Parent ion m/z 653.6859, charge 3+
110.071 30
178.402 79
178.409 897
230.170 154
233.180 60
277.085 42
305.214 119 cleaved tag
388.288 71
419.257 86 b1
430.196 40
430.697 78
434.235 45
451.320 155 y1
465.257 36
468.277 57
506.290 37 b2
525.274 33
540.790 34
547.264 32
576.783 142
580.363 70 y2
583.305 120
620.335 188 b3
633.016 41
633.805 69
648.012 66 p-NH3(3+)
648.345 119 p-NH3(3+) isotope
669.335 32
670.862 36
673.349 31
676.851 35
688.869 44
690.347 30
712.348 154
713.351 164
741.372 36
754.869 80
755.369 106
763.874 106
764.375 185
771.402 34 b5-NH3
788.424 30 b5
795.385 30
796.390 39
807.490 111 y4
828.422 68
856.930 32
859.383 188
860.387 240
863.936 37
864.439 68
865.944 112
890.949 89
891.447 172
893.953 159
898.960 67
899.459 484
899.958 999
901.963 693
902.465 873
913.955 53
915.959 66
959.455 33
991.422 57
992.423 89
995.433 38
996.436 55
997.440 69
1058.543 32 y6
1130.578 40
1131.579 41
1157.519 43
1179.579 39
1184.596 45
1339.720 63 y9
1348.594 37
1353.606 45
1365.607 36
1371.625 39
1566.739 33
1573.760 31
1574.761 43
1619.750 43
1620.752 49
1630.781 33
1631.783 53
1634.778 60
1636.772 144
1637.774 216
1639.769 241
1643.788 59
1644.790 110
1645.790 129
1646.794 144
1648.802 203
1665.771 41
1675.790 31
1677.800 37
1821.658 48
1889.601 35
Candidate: [+304.2071]-NSNPALNDNLEK[+304.2071] and a sodium ion in place of a proton (+21.982 Da), position not fixed by the fragments
Probability: 40%
Other contenders: nothing close

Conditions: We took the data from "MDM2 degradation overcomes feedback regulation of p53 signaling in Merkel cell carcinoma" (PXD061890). Derived from Homo sapiens. The protease used was trypsin. Measured on Orbitrap Fusion Lumos (HCD).